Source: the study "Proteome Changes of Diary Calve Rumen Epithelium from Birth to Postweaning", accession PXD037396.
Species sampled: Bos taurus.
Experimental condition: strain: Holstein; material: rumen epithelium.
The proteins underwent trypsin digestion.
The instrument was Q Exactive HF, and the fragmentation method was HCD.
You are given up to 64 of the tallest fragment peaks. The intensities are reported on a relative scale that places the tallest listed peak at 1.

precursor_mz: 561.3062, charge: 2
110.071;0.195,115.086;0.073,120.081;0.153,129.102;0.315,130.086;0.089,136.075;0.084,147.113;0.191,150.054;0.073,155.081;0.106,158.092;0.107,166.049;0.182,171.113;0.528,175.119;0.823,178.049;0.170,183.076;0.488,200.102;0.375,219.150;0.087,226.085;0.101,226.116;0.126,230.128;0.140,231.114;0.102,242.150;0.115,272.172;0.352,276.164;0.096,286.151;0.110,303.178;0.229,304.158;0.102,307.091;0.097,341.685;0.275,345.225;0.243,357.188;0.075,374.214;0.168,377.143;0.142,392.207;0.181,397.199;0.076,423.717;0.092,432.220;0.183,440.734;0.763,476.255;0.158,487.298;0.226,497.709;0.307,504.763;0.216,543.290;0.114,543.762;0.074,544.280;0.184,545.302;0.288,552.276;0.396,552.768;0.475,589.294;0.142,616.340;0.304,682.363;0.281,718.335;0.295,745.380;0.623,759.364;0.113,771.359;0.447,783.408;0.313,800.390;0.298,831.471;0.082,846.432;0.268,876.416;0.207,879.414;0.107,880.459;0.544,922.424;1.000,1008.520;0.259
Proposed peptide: IGAPTHLEQR 0.99
PTMs: none
Monoisotopic mass: 1120.5989 Da
Protein: Basement membrane-specific heparan sulfate proteoglycan core protein (HSPG2, A0AAA9TDR0)
Residues: 3160-3169
Organism: Bos taurus
Annotation:
110.071;0.195 <H immonium>,115.086;0.073 <unknown>,120.081;0.153 <unknown>,129.102;0.315 <unknown>,130.086;0.089 <unknown>,136.075;0.084 <unknown>,147.113;0.191 <unknown>,150.054;0.073 <unknown>,155.081;0.106 <unknown>,158.092;0.107 <y1-17>,166.049;0.182 <unknown>,171.113;0.528 <b2>,175.119;0.823 <y1>,178.049;0.170 <unknown>,183.076;0.488 <unknown>,200.102;0.375 <unknown>,219.150;0.087 <unknown>,226.085;0.101 <unknown>,226.116;0.126 <internal-GAP>,230.128;0.140 <unknown>,231.114;0.102 <unknown>,242.150;0.115 <b3>,272.172;0.352 <unknown>,276.164;0.096 <unknown>,286.151;0.110 <y2-17>,303.178;0.229 <y2>,304.158;0.102 <unknown>,307.091;0.097 <unknown>,341.685;0.275 <y5^2>,345.225;0.243 <unknown>,357.188;0.075 <unknown>,374.214;0.168 <unknown>,377.143;0.142 <unknown>,392.207;0.181 <y6^2>,397.199;0.076 <unknown>,423.717;0.092 <unknown>,432.220;0.183 <y3>,440.734;0.763 <y7^2>,476.255;0.158 <y8^2>,487.298;0.226 <unknown>,497.709;0.307 <unknown>,504.763;0.216 <y9^2>,543.290;0.114 <unknown>,543.762;0.074 <unknown>,544.280;0.184 <unknown>,545.302;0.288 <y4>,552.276;0.396 <unknown>,552.768;0.475 <unknown>,589.294;0.142 <unknown>,616.340;0.304 <unknown>,682.363;0.281 <y5>,718.335;0.295 <unknown>,745.380;0.623 <unknown>,759.364;0.113 <unknown>,771.359;0.447 <unknown>,783.408;0.313 <y6>,800.390;0.298 <unknown>,831.471;0.082 <unknown>,846.432;0.268 <unknown>,876.416;0.207 <unknown>,879.414;0.107 <unknown>,880.459;0.544 <y7>,922.424;1.000 <unknown>,1008.520;0.259 <y9>